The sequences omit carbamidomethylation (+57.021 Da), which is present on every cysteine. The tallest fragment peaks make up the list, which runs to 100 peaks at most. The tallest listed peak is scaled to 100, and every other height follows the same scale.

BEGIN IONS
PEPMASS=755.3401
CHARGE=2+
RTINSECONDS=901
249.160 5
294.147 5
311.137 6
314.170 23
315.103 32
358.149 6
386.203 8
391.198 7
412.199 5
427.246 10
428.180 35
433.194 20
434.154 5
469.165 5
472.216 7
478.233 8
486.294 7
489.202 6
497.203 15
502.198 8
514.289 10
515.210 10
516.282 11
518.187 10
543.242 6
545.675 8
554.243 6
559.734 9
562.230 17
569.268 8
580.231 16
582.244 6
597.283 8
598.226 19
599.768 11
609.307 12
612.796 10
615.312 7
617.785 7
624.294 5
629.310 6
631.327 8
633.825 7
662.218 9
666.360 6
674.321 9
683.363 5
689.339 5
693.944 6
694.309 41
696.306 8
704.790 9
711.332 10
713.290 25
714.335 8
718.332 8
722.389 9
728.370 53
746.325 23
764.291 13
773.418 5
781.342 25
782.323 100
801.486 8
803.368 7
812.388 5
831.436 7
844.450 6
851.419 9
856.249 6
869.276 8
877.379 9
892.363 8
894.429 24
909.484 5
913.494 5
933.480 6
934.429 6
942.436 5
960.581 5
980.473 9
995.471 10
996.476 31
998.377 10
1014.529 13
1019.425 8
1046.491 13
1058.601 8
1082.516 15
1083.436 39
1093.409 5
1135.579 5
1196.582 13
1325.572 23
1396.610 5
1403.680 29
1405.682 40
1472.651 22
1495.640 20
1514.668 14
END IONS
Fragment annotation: 294.147 [y2 +M[+15.9949]K]; 391.198 [y3 +P]; 478.233 [y4 +S]; 694.309 [y6 +DT]; 781.342 [y7 +S]; 894.429 [y8 +I]; 995.471 [y9 +T]; 1082.516 [y10 +S]; 428.180 [b4]; 515.210 [b5 +S]; 497.203 [b5-H2O]; 711.332 [b7-H2O]; 746.325 [prec-H2O++]
Candidate peptides:
1. [+27.9949]-GNDLSTISDTSPM[+15.9949]K, 80%

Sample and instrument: The sample under study is from Mus musculus. Sample details: extract: BONCAT-labelled protein enrichment (DBCO beads). Protease: trypsin. The mass spectrometer used for acquisition was timsTOF Pro.